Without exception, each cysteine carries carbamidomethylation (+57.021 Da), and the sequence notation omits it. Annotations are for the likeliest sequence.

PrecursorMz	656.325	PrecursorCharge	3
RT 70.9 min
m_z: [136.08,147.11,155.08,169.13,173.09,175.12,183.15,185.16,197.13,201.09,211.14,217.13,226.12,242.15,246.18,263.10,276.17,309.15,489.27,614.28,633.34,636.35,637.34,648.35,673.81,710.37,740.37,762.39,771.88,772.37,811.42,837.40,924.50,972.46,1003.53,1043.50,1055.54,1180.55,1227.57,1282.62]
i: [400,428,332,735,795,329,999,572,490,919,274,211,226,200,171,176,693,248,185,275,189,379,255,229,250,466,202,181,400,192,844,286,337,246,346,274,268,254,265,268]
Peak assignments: 147.11: y1+, 173.09: a2+, 197.13: y3++, 201.09: b2+, 226.12: int(PGA), 246.18: y2+, 972.46: y8+, 1043.50: y9+, 1180.55: y10+
Putative peptide: AEFPGATLHASTFEDFVK
P(correct): 90%
Mods: none
Monoisotopic mass: 1965.9472 Da
Bonds covered: 7 of 17
Precursor neutral mass: 1965.953 Da
Order not shown by the fragments: A1-E2, F3-L8, S11-D15

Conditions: The sample is from Dreissena polymorpha. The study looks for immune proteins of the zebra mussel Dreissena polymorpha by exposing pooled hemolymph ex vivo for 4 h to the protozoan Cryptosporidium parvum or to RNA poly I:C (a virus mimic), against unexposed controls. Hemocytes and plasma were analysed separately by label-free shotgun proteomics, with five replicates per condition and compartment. The proteins had been digested by trypsin. Instrument used: Q Exactive HF.